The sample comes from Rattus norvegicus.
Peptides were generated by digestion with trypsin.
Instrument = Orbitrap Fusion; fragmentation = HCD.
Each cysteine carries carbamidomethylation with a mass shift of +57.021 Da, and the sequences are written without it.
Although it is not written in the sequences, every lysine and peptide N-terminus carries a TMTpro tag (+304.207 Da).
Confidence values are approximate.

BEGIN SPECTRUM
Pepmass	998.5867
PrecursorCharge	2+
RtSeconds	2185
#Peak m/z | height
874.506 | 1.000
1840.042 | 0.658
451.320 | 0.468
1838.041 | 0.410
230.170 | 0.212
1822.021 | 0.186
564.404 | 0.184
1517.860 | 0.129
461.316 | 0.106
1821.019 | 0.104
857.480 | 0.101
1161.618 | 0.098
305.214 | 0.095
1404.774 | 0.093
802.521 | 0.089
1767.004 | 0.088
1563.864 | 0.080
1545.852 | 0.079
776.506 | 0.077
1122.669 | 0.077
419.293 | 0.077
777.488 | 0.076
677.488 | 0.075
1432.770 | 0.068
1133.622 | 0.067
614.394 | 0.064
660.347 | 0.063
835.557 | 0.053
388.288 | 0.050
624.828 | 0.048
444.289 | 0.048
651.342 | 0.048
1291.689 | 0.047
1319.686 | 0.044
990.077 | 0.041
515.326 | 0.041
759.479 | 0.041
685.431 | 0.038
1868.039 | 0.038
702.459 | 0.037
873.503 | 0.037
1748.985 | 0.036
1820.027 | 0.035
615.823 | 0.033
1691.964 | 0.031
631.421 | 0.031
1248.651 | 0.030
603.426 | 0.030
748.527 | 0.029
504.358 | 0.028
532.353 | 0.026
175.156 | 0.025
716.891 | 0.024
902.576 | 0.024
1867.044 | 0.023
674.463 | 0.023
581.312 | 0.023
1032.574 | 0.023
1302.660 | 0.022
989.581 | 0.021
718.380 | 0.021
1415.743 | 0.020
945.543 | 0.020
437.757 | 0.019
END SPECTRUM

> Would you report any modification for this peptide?
Modifications to report: none.

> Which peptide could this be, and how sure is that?
1. RAVAGDASESALLK (very strong)

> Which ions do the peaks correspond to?
305.21 = tag ion; 451.32 = y1; 461.32 = b1; 504.36 = a2; 515.33 = b2-NH3; 532.35 = b2; 564.40 = y2; 581.31 = b9++; 603.43 = a3; 614.39 = b3-NH3; 615.82 = b10-H2O++; 624.83 = b10++; 631.42 = b3; 651.34 = b11-H2O++; 660.35 = b11++; 674.46 = a4; 677.49 = y3; 685.43 = b4-NH3; 702.46 = b4; 716.89 = b12++; 748.53 = y4; 759.48 = b5; 835.56 = y5; 857.48 = b6-NH3; 874.51 = b6; 945.54 = b7; 989.58 = precursor-H2O++; 990.08 = precursor-NH3++; 1032.57 = b8; 1122.67 = y8; 1133.62 = a9; 1161.62 = b9; 1248.65 = b10; 1291.69 = a11; 1302.66 = b11-NH3; 1319.69 = b11; 1404.77 = a12; 1415.74 = b12-NH3; 1432.77 = b12; 1517.86 = y13-H2O; 1545.85 = b13